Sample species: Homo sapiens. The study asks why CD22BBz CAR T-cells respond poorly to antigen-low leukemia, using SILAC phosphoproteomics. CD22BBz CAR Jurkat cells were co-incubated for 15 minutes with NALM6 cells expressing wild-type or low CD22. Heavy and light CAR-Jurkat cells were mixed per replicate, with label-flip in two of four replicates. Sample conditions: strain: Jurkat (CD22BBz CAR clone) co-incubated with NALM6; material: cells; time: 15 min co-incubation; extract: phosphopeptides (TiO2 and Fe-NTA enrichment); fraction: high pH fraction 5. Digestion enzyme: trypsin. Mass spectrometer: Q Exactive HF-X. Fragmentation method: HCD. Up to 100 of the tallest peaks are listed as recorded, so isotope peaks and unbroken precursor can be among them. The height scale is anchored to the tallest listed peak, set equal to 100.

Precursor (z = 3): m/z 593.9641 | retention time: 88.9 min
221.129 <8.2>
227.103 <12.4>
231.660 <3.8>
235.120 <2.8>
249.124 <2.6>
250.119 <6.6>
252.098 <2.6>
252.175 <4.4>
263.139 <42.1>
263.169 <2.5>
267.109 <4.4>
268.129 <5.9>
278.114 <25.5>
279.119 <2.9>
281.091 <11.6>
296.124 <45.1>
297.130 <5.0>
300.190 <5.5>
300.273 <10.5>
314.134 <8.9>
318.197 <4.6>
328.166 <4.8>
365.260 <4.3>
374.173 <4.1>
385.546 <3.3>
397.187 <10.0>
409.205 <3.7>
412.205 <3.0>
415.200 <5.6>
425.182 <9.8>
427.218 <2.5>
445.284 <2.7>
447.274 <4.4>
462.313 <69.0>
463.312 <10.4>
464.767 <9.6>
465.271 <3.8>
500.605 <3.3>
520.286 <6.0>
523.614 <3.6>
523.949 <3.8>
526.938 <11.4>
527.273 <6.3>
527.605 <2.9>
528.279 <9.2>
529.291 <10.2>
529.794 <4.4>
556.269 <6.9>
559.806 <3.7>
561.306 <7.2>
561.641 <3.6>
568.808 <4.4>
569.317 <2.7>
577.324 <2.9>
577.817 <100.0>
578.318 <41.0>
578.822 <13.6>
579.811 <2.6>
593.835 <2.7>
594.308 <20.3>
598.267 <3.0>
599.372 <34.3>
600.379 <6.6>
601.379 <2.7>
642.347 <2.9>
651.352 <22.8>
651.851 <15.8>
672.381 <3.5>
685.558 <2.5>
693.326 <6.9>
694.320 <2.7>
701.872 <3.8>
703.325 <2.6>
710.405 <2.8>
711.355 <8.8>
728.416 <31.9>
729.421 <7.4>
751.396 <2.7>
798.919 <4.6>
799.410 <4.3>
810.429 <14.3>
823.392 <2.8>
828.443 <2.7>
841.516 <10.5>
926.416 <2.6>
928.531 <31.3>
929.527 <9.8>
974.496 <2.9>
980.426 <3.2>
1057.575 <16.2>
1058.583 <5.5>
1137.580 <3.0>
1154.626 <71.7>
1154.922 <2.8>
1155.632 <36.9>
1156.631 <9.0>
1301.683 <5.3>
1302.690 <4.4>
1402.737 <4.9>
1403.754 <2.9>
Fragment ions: 252.175 y2, 365.260 y3, 462.313 y4, 231.660 y4++, 599.372 y5, 300.190 y5++, 728.416 y6, 928.531 y8, 464.767 y8++, 1057.575 y9, 529.291 y9++, 1154.626 y10, 577.817 y10++, 1301.683 y11, 651.352 y11++, 1402.737 y12, 701.872 y12++, 500.605 y13+++, 556.269 y14+++, 281.091 b2, 445.284 y4-NH3, 710.405 y6-H2O, 520.286 y9-H2O++, 568.808 y10-H2O++, 642.347 y11-H2O++, 528.279 b5-H3PO4, 561.306 prec-H3PO4+++, 221.129 internal TF-CO, 227.103 internal PE, 235.120 internal HP, 249.124 internal TF, 267.109 internal EH, 296.124 internal PES-H2O, 314.134 internal PES, 374.173 internal FPE, 427.218 internal PESI, 297.130 internal PES-H2O iso1, 463.312 y4 iso1, 465.271 y8++ iso1, 529.794 y9++ iso1, 561.641 prec-H3PO4+++ iso1, 578.318 y10++ iso1, 578.822 y10++ iso2, 600.379 y5 iso1, 601.379 y5 iso2, 651.851 y11++ iso1, 729.421 y6 iso1, 929.527 y8 iso1, 1058.583 y9 iso1, 1155.632 y10 iso1, 1156.631 y10 iso2, 1302.690 y11 iso1
Candidate sequences:
1) LS(+79.97)PTFPESIEHPLAR(+6.02): 0.99
Formula: C71[13C]6H121N20O26P
Calculated monoisotopic mass: 1778.8700 Da
Error: +0.3 ppm
Measured neutral mass: 1778.870 Da
Stretches of unproven order: S8-I9, A14-R15